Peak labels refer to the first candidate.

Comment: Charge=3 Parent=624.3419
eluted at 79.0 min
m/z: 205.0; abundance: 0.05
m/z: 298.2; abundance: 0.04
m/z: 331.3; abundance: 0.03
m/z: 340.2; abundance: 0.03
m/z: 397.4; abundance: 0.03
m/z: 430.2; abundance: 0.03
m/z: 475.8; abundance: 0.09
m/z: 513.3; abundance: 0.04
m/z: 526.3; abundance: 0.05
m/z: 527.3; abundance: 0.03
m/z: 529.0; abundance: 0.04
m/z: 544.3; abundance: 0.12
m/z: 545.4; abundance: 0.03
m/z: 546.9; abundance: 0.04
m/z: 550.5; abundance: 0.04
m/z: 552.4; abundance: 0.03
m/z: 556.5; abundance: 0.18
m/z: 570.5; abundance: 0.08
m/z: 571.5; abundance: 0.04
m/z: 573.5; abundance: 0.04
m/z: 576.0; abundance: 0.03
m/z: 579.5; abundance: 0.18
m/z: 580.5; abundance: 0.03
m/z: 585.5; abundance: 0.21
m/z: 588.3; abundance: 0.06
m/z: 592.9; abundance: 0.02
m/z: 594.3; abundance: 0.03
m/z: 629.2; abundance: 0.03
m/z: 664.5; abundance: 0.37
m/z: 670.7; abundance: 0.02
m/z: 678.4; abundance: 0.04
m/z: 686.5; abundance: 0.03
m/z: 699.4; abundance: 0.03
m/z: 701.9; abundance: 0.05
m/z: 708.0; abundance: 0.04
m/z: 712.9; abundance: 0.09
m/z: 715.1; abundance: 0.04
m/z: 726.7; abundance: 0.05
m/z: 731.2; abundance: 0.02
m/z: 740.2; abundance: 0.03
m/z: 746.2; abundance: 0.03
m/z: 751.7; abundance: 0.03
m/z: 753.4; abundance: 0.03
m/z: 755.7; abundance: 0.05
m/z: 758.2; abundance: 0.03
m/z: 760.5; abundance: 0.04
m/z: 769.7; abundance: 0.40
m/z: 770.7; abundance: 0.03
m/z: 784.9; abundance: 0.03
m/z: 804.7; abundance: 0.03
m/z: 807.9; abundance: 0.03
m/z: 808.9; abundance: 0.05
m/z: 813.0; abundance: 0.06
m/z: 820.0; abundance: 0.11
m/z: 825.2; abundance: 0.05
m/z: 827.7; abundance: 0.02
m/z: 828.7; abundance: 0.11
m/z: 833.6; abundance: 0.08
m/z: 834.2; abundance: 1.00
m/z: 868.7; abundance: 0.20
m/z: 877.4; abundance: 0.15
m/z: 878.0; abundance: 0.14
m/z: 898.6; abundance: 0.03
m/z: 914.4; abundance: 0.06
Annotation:
mz,ion
205.0,y(2)
544.3,y(5)
828.7,y(16)²⁺
430.2,b(4)
588.3,b(6)
914.4,b(9)
579.5,b(11)²⁺
664.5,b(13)²⁺
769.7,b(15)²⁺
834.2,b(16)²⁺
556.5,b(16)³⁺
877.4,b(17)²⁺
585.5,b(17)³⁺
526.3,y(5)-H2O
570.5,b(11)-H2O²⁺
868.7,b(17)-H2O²⁺
545.4,y(5)+i
Peptide candidates:
1) SQDVGTKVVKDVAPLESV (firm)
Molecular formula: C81H139N21O29
Calculated monoisotopic mass: 1870.0048 Da
Mass error: -0.5 ppm
Matched intensity: 63%
Bonds covered: 9 of 17
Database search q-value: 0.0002
Species: Schizosaccharomyces pombe
Observed mass: 1870.004 Da
Order taken from the database: S1-Q2, D3-V4, G5-T6, K7-V9, K10-D11, V12-A13, P14-L15

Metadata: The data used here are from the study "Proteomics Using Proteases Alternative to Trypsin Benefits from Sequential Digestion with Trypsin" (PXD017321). This sample is of Schizosaccharomyces pombe OY26 origin. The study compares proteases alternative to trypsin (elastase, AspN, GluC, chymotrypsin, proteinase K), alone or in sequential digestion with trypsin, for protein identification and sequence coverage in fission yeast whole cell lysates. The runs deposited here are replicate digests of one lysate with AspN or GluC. Sample conditions: strain: oy26; material: whole cell lysate; extract: in-gel digest with GluC. Proteins were cut into peptides with Glu-C. Spectra were acquired by CID fragmentation; the instrument was LTQ Orbitrap Elite. MS2 resolution: low (0.5 m/z tolerance).